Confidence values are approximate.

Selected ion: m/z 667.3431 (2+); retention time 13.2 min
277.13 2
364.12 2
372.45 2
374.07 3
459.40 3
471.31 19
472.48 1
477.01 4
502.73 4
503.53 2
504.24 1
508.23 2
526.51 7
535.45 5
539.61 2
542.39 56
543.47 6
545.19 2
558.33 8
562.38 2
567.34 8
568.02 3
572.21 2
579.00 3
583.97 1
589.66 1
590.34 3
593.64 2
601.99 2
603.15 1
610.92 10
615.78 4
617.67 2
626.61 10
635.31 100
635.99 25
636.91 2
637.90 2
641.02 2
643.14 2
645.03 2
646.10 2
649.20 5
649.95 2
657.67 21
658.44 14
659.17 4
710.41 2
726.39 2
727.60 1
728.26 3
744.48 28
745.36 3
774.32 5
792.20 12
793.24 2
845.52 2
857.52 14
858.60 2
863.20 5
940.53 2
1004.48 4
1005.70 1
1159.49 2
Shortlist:
1. LSEM[Oxidation]LSDAPAKR (0.99)
Modified residues: oxidation on M4
Chemical formula: C55H96N16O20S
Calculated monoisotopic mass: 1332.6708 Da
Matched intensity: 43%
Cleavages seen: 8 of 11
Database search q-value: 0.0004
Protein match: Dihydroorotase (pyrC, A0A1F2PFR4)
Protein's organism: Acetobacterium wieringae
Neutral mass: 1332.672 Da
Order not fixed by the main ion series: S6-D7, A10-R12
Ions assigned:
y3: 374.07
y4: 471.31
y4 iso1: 472.48
b4: 477.01
y9²⁺: 502.73
y5: 542.39
y5 iso1: 543.47
y10²⁺: 567.34
b5-H2O: 572.21
b5: 590.34
y11²⁺: 610.92
y7-H2O: 726.39
y7: 744.48
y7 iso1: 745.36
b7-H2O: 774.32
b7: 792.20
b7 iso1: 793.24
b8-H2O: 845.52
y8: 857.52
y8 iso1: 858.60
b8: 863.20
y9: 1004.48

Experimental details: Organisms in this study: Acetobacterium wieringae and Anaerotignum neopropionicum DSM 3847. Experimental condition: strain: Acetobacterium wieringae strain JM + Anaerotignum neopropionicum DSM 3847; material: cell pellet; treatment: carbon monoxide with 20 mM acetate; medium: basal medium with 1 mM formate, 0.1 g/L yeast extract, 20 mM acetate, CO/N2/CO2 (50:30:20) headspace; time: day 4; extract: SDS lysate, in-gel trypsin digest; fraction: gel slice 2. Protease for the digest: trypsin. Measured on LTQ Orbitrap (CID). Low-resolution MS/MS; allow 0.5 m/z on fragment masses.